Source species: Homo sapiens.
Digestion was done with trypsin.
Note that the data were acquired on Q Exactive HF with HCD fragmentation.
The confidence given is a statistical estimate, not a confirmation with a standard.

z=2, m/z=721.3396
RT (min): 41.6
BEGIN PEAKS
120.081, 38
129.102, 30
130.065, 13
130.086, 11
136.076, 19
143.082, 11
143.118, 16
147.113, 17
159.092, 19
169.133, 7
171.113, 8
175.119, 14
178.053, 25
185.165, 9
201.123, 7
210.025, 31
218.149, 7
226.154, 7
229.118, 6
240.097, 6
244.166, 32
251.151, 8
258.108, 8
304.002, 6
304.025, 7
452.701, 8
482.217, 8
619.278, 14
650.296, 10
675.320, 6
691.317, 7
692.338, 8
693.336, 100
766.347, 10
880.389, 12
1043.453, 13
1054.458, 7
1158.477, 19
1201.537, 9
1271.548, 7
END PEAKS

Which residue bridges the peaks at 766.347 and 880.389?
gap=114.042; residue=asparagine (N); residue mass=114.043

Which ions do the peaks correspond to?
mz,ion
120.081,imm(F)
136.076,imm(Y)
143.118,a2
171.113,b2
175.119,y1
482.217,y3
619.278,y4
766.347,y5
880.389,y6
1043.453,y7
1158.477,y8

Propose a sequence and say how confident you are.
GLIDYNFHC(+57.02)FR (99%)

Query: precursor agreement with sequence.
The error is +2.6 ppm relative to the theoretical m/z of 721.3377.

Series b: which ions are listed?
b2.

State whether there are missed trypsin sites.
The peptide contains none.

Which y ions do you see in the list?
y1, y3, y4, y5, y6, y7 and y8.